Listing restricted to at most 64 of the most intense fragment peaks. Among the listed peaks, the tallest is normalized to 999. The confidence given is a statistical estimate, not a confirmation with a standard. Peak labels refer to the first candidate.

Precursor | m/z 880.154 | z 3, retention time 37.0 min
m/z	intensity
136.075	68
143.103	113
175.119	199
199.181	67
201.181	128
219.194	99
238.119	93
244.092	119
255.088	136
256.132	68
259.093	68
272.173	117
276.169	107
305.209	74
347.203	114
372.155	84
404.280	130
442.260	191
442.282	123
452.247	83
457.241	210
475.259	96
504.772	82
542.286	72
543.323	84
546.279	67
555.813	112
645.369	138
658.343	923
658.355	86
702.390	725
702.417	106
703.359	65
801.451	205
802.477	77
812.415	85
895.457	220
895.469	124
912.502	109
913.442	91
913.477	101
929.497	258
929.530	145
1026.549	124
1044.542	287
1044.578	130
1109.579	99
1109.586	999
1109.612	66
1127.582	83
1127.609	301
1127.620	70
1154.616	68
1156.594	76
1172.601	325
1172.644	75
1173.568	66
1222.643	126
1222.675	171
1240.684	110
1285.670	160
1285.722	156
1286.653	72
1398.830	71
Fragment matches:
175.119 → y1 +R
276.169 → y2 +T
347.203 → y3 +A
475.259 → y4 +Q
645.369 → y6 +GL
702.390 → y7 +G
801.451 → y8 +V
929.530 → y9 +Q
1044.542 → y10 +D
1172.601 → y11 +Q
1285.670 → y12 +L
543.323 → b2 +[iTRAQ8plex]-HT
658.343 → b3 +D
812.415 → b5 +PG
913.477 → b6 +T
457.241 → b6 2+
1026.549 → b7 +I
1127.609 → b8 +T
1240.684 → b9 +L
912.502 → y9-NH3
895.457 → b6-H2O
504.772 → b7-H2O 2+
1109.586 → b8-H2O
1222.675 → b9-H2O
244.092 → internal QD
Assignment: [iTRAQ8plex]-HTDPGTITLLLQDQVGGLQATR
Confidence: secure, 99%
Lower-ranked matches: none
Chemical formula: C107[13C]7H192N33[15N]O37; Calculated monoisotopic mass: 2637.4393 Da; Explained intensity: 61%

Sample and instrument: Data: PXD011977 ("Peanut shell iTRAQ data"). In terms of species, the sample is from Arachis hypogaea. Recorded for this sample: run type: fraction series; material: shell; extract: high-pH reversed-phase peptide fraction; itraq channels: mixed treatment conditions. The enzyme used for digestion was trypsin. Mass spectrometer used: TripleTOF 5600.